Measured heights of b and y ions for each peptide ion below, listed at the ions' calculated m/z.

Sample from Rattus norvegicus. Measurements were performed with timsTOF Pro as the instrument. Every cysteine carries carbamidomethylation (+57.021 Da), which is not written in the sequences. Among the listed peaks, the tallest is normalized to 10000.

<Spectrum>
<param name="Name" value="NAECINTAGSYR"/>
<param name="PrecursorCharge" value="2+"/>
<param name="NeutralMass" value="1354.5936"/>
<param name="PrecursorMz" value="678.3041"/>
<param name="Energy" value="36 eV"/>
<m_z>338.182 425.214 475.161 482.236 553.273 654.321 768.363 803.335 881.448 1018.426 1041.478 1170.521</m_z>
<rel>8169 9146 6587 8535 5000 10000 5488 4390 7197 7803 6221 4023</rel>
<ann>"y2" "y3" "b4" "y4" "y5" "y6" "y7" "b7" "y8" "b10" "y9" "y10"</ann>
</Spectrum>

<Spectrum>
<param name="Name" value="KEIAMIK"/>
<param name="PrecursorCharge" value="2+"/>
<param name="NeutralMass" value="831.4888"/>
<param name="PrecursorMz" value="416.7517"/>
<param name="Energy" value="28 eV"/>
<m_z>258.145 391.237 442.266 462.274 573.307 575.359 686.391 704.401</m_z>
<rel>3708 2830 4243 5317 8096 10000 3513 6636</rel>
<ann>"b2" "y3" "b4" "y4" "b5" "y5" "b6" "y6"</ann>
</Spectrum>

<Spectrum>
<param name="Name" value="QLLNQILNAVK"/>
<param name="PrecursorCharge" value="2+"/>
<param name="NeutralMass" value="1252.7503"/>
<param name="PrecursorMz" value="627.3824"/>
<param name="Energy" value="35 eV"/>
<m_z>242.150 355.234 431.261 469.277 544.345 597.336 657.429 785.488 899.531 937.547 1012.615</m_z>
<rel>4570 4834 3708 10000 5630 3311 2781 5034 5430 596 4106</rel>
<ann>"b2" "b3" "y4" "b4" "y5" "b5" "y6" "y7" "y8" "b8" "y9"</ann>
</Spectrum>

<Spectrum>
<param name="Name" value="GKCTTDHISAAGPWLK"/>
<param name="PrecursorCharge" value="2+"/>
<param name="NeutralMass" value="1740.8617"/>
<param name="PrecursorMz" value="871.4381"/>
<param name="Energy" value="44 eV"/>
<m_z>260.197 346.154 543.329 600.350 663.277 671.388 742.425 829.457 913.420 1000.452 1079.600 1142.526 1199.547</m_z>
<rel>1631 4114 3262 3618 2695 10000 5747 4680 2837 4326 2128 3545 3972</rel>
<ann>"y2" "b3" "y4" "y5" "b6" "y6" "y7" "y8" "b8" "b9" "y10" "b11" "b12"</ann>
</Spectrum>